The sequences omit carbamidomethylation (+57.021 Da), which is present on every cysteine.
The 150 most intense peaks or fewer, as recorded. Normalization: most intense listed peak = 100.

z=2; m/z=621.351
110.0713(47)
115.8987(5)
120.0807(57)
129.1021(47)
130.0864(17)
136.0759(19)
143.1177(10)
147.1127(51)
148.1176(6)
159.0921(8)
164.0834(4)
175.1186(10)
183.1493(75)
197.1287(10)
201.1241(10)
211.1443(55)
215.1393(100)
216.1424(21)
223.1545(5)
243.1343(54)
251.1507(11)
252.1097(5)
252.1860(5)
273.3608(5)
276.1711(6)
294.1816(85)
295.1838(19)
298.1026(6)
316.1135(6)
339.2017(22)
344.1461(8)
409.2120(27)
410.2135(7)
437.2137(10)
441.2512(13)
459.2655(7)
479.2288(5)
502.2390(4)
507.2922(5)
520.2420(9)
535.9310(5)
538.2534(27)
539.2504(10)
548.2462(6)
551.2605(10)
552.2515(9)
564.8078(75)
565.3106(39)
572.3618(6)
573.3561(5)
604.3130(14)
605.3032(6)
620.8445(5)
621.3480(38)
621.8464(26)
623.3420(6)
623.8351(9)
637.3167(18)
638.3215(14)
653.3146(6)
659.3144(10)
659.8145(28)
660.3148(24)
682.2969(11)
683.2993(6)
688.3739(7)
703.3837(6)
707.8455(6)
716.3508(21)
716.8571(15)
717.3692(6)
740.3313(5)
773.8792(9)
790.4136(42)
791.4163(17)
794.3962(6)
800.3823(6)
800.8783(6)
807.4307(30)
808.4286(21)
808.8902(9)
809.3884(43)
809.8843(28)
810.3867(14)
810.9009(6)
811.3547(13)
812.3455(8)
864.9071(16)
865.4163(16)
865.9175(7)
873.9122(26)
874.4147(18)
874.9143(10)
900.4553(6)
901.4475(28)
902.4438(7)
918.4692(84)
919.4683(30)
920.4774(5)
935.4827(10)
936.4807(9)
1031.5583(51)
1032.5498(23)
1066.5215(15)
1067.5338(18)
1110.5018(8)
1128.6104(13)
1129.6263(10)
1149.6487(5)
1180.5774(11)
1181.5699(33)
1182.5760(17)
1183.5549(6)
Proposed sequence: LPIQSVYFFK (prob. 0.99)
Monoisotopic mass: 1240.6856 Da; Explained intensity: 46%; Observed mass: 1240.687 Da
Assignments: 120.08 = immonium F, 129.10 = y(1)-H2O, 130.09 = y(1)-NH3, 136.08 = immonium Y, 147.11 = y(1), 148.12 = y(1) iso1, 183.15 = a(2), 211.14 = b(2), 276.17 = y(2)-H2O, 294.18 = y(2), 295.18 = y(2) iso1, 339.20 = internal PIQ, 441.25 = y(3), 564.81 = y(9) 2+, 565.31 = y(9) 2+ iso1, 604.31 = y(4), 621.35 = p 2+, 621.85 = p 2+ iso1, 703.38 = y(5), 790.41 = y(6), 791.42 = y(6) iso1, 900.46 = y(7)-H2O, 901.45 = y(7)-NH3, 902.44 = y(7)-NH3 iso1, 918.47 = y(7), 919.47 = y(7) iso1, 920.48 = y(7) iso2, 1031.56 = y(8), 1128.61 = y(9)

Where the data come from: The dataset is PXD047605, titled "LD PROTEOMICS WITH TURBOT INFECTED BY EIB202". The sample was obtained from Scophthalmus maximus. The sample: material: liver lipid droplets; time: 48 hours post-injection; treatment: PBS injection (control). Proteolysis: trypsin. Mass spectrometer: Q Exactive HF. Fragmentation method: HCD.